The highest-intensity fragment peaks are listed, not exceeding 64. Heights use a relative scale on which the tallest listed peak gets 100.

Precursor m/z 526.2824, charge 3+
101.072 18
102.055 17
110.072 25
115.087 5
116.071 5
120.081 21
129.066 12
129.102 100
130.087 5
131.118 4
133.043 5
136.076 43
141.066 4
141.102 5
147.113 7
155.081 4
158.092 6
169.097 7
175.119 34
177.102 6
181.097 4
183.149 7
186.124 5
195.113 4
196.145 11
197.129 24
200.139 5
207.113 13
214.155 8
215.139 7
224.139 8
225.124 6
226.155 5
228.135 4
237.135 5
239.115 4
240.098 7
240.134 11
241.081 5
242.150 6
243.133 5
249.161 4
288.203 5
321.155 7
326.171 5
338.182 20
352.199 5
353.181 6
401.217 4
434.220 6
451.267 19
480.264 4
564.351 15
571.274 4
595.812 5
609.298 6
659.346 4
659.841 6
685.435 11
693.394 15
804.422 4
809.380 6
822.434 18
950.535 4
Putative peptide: QLQQEKEELLYR
Confidence: secure, 99%
Mods: none; Chemical formula: C69H113N19O23; Precursor mass error: -0.2 ppm; Bond coverage: 8 of 11; Protein match: Coiled-coil domain-containing protein 69 (CCDC69, A6NI79); Protein positions: 260-271; Protein's organism: Homo sapiens
Ion assignments:
Imm-Y: 136.08
y(1): 175.12
y(2): 338.18
y(3): 451.27
y(6): 822.43
a(1): 101.07
Imm-E: 102.06
y(4): 564.35
y(5): 693.39
b(2)-H2O: 224.14
a(2): 214.16
internal EL-CO: 215.14
y(2)-NH3: 321.16
b(2)-NH3: 225.12
y(10)-NH3++: 659.84
b(2): 242.15
y(1)-NH3: 158.09
b(3)-NH3: 353.18
b(5)-H2O: 609.30
y(9)-NH3++: 595.81
b(3)-H2O: 352.20
internal EL: 243.13
y(7): 950.54
y(6)-H2O: 804.42
y(10)-H2O++: 659.35

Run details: In terms of species, the sample is from Homo sapiens. Nuclear protein extraction from stimulated PBMCs, tryptic digestion, LC-MS/MS on a Q Exactive high-resolution mass spectrometer. Experimental condition: material: peripheral blood mononuclear cells; treatment: inflammatory stimulation; extract: nuclear proteins; method: Q Exactive LC-MS/MS. The proteins had been digested by trypsin. The fragmentation method was HCD.